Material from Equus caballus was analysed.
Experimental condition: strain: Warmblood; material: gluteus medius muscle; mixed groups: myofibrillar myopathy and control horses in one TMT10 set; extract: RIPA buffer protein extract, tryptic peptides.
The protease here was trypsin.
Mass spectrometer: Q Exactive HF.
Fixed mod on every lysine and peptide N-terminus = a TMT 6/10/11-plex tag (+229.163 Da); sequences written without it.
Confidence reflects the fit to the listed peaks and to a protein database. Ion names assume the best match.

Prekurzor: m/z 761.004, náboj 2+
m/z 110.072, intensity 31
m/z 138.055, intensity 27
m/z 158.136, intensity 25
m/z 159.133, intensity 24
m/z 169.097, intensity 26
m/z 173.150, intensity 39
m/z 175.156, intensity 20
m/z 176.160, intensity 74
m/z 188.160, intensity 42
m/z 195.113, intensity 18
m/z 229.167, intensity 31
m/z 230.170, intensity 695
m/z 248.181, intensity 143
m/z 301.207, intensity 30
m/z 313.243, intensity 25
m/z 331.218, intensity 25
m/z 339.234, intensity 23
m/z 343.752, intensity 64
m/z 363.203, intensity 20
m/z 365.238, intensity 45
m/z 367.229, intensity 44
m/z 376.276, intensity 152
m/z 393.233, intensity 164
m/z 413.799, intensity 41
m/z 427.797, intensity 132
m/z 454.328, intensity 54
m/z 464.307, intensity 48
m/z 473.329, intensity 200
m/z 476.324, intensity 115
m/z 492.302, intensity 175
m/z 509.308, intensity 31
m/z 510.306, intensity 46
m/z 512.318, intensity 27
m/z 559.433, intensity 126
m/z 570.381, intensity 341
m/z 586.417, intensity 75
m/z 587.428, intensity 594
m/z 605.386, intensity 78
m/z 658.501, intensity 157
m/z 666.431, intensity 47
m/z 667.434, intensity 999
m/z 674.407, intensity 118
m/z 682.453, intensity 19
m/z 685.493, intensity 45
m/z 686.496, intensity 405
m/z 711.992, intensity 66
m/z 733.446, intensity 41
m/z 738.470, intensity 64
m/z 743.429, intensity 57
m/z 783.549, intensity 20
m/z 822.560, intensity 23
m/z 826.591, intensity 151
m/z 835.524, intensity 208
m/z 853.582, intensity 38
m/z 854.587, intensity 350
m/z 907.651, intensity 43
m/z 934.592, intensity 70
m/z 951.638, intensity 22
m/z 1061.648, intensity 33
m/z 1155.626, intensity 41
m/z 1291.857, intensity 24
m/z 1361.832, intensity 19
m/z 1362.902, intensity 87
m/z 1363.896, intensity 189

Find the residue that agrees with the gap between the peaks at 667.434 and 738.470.
gap=71.036; residue=alanine (A); residue mass=71.037

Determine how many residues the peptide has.
Peptide length = 8 residues.

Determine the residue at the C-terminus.
The residue is lysine (K).

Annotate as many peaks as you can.
169.097 internal-PA | 195.113 internal-PP | 230.170 cleaved tag | 363.203 internal-PAPP | 376.276 y1 | 427.797 b4^2 | 473.329 y2 | 476.324 b5^2 | 559.433 a1 | 570.381 y3 | 587.428 b1 | 658.501 a2 | 667.434 y4 | 686.496 b2 | 738.470 y5 | 783.549 b3 | 826.591 a4 | 835.524 y6 | 854.587 b4 | 934.592 y7 | 951.638 b5

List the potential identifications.
KVPAPPPK
Certainty: 99%
Also possible: -

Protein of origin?
Titin (TTN, A0A5F5PKC5), residues 10820 to 10827.

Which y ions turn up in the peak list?
y1, y2, y3, y4, y5, y6 and y7.